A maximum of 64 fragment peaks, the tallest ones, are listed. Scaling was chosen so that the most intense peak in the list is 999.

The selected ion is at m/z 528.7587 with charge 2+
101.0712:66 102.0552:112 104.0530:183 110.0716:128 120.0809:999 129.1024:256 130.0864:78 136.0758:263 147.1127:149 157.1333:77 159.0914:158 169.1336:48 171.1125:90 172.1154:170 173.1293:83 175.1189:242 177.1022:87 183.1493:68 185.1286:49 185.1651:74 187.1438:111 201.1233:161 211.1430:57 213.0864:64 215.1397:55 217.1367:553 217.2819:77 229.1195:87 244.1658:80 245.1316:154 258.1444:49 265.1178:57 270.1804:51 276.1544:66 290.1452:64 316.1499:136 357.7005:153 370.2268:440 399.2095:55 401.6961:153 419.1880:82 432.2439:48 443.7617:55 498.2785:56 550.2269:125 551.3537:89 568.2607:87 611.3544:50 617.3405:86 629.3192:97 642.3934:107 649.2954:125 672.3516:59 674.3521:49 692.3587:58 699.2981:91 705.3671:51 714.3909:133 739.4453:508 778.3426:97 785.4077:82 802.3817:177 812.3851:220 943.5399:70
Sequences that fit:
- MILMYEEK [99%]
Calculated mass: 1055.5031 Da
Precursor mass error: -0.3 ppm
Share of listed intensity explained: 26%
Bonds covered: 5 of 7
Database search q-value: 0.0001
Organism: Homo sapiens
Observed mass: 1055.503 Da
Explained peaks: y1 147.1127, y2 276.1544, y4 568.2607, y5 699.2981, y6 812.3851, b2 245.1316, y1-H2O 129.1024, y1-NH3 130.0864, y2-H2O 258.1444, a2 217.1367, imm E 102.0552, imm M 104.0530, imm Y 136.0758

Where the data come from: This one is from Homo sapiens. Recorded for this sample: material: brain tissue; clinical group: idiopathic Parkinson's disease. Peptides were produced with trypsin as the protease. MS instrument: Q Exactive HF | fragmentation: HCD.